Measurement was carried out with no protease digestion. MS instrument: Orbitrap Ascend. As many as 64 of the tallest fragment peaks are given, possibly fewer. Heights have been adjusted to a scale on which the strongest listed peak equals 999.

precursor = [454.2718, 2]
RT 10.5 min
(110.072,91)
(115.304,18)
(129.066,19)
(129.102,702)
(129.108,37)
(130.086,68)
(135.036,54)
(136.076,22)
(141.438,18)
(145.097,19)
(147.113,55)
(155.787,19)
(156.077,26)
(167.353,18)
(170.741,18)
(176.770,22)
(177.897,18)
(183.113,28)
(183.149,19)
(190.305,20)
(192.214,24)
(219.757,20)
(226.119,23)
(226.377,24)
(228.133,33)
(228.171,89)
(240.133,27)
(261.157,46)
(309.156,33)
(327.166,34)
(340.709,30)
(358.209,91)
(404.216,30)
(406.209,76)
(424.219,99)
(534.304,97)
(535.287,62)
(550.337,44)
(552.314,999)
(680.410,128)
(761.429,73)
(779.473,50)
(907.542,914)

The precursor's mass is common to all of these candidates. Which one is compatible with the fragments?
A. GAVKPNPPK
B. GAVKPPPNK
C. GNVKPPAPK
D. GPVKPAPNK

Pick B, GAVKPPPNK.

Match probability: 99%
Fragment assignments: b2 (129.07), y1-H2O (129.10), y1-NH3 (130.09), y1 (147.11), b3 (228.13), y2 (261.16), internal PPN (309.16), y6 2+ (340.71), y3 (358.21), internal PPPN (406.21), y5-NH3 (535.29), b6 (550.34), y5 (552.31), y6 (680.41), b8 (761.43), y7 (779.47), precursor (907.54)